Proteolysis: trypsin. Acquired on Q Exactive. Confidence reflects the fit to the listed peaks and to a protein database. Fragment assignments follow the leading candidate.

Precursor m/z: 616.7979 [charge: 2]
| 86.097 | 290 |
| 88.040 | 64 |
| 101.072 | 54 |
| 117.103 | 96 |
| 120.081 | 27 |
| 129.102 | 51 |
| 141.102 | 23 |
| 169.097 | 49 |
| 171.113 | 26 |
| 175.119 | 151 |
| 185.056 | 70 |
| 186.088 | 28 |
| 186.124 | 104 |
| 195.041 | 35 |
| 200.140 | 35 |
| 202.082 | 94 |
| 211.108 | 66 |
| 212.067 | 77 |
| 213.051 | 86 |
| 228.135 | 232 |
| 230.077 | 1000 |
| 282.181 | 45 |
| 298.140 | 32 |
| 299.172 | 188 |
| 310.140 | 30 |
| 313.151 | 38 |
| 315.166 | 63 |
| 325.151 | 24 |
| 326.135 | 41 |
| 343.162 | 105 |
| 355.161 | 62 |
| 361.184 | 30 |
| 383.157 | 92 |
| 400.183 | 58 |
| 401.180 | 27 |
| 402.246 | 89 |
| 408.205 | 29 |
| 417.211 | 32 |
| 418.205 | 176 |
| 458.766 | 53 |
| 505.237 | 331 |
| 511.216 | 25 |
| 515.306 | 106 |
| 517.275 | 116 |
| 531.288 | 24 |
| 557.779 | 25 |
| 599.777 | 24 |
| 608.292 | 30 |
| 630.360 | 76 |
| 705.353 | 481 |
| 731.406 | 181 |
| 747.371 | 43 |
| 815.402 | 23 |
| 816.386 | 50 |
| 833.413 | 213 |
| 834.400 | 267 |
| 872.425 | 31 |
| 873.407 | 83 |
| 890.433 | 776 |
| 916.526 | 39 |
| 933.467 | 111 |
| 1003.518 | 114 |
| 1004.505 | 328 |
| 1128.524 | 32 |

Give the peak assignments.
y1 = 175.12, y3 = 361.18, y4 = 418.21, y5 = 505.24, y7 = 705.35, y8 = 833.41, y8^2 = 417.21, y9 = 890.43, y10 = 1003.52, b2 = 230.08, b3 = 343.16, b4 = 400.18, y4-NH3 = 401.18, y8-NH3 = 816.39, y8-H2O^2 = 408.21, y9-NH3 = 873.41, b2-H2O = 212.07, b2-NH3 = 213.05, b3-H2O = 325.15, b3-NH3 = 326.14, b4-NH3 = 383.16, b5-NH3 = 511.22, a1 = 88.04, a2 = 202.08, a3 = 315.17, internal-LG = 171.11, internal-GQ = 186.09, internal-NL-CO = 200.14, internal-NL = 228.14, internal-LGQ = 299.17, imm(L/I) = 86.10, imm(Q) = 101.07

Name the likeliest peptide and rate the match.
#1 DNLGQSLSGGER (99%)

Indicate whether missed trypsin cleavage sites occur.
It has none.

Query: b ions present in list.
b2, b3 and b4.